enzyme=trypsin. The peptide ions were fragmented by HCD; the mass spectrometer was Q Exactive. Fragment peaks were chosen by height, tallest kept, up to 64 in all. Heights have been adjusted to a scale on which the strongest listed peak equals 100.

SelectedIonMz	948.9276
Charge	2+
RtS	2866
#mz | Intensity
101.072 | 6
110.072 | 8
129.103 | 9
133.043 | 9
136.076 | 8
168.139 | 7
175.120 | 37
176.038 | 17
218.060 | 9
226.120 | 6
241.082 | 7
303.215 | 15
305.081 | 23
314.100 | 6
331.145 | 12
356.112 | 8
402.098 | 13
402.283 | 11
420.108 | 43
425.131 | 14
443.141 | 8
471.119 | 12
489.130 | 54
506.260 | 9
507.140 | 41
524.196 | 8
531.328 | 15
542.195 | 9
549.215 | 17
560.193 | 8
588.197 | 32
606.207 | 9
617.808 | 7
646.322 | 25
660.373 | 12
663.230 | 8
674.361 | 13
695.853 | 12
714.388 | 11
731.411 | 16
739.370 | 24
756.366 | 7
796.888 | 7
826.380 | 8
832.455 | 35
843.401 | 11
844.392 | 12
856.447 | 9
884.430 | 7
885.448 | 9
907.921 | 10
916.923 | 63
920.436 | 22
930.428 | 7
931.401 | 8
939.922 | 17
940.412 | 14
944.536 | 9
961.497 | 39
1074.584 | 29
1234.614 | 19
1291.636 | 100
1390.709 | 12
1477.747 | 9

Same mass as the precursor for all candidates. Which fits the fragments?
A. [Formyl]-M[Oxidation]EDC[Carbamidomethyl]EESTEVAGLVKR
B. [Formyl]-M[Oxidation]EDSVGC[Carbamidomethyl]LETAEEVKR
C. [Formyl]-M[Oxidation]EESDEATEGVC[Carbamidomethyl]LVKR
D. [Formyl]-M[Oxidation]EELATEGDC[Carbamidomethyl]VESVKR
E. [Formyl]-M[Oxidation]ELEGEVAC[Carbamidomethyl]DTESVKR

[Formyl]-M[Oxidation]EDSVGC[Carbamidomethyl]LETAEEVKR (B). The number of matched b and y ions is 9 for A, 24 for B, 6 for C, 6 for D and 6 for E.

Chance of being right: 0.90
Peak identities: 133.043 [immonium C(cam)], 175.120 [y1], 176.038 [b1], 218.060 [int. GC[Carbamidomethyl]], 241.082 [b2-CH4SO], 303.215 [y2], 305.081 [b2], 331.145 [int. GC[Carbamidomethyl]L], 356.112 [b3-CH4SO], 402.098 [b3-H2O], 402.283 [y3], 420.108 [b3], 443.141 [b4-CH4SO], 489.130 [b4-H2O], 507.140 [b4], 531.328 [y4], 588.197 [b5-H2O], 606.207 [b5], 617.808 [y10++], 646.322 [y11++], 660.373 [y5], 663.230 [b6], 695.853 [y12++], 714.388 [y6-NH3], 731.411 [y6], 739.370 [y13++], 796.888 [y14++], 832.455 [y7], 916.923 [p-CH4SO++], 939.922 [p-H2O++], 940.412 [p-NH3++], 961.497 [y8], 1074.584 [y9], 1234.614 [y10], 1291.636 [y11], 1390.709 [y12], 1477.747 [y13]